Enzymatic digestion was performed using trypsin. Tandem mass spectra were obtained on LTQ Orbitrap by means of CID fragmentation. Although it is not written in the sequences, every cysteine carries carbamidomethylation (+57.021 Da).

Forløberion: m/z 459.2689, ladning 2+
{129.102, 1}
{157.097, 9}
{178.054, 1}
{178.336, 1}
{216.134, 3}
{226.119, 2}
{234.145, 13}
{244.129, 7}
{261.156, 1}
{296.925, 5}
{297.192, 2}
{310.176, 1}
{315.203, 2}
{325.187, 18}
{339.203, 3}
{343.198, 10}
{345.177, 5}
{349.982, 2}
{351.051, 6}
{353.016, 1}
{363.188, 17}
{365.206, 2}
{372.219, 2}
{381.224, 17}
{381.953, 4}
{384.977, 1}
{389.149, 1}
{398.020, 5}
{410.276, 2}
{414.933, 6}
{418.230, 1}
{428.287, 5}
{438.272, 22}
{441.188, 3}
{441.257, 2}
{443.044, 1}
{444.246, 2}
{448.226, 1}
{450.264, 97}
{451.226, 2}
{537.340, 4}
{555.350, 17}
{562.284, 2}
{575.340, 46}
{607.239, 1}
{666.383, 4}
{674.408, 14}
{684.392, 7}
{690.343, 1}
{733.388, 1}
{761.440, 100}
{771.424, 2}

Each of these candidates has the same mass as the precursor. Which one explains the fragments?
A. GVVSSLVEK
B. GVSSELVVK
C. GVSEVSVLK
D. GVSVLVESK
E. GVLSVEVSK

Option D, GVSVLVESK. How many b and y ions does each candidate match? 6 for A, 6 for B, 6 for C, 12 for D and 6 for E.

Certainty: 99%
Fragment annotation:
mz,ion
129.102,a2
157.097,b2
216.134,a3
226.119,b3-H2O
234.145,y2
244.129,b3
315.203,a4
325.187,b4-H2O
343.198,b4
345.177,y3-H2O
363.188,y3
372.219,y7-H2O^2
381.224,y7^2
438.272,b5-H2O
444.246,y4-H2O
450.264,p-H2O^2
537.340,b6-H2O
555.350,b6
575.340,y5
666.383,b7-H2O
674.408,y6
684.392,b7
761.440,y7
771.424,b8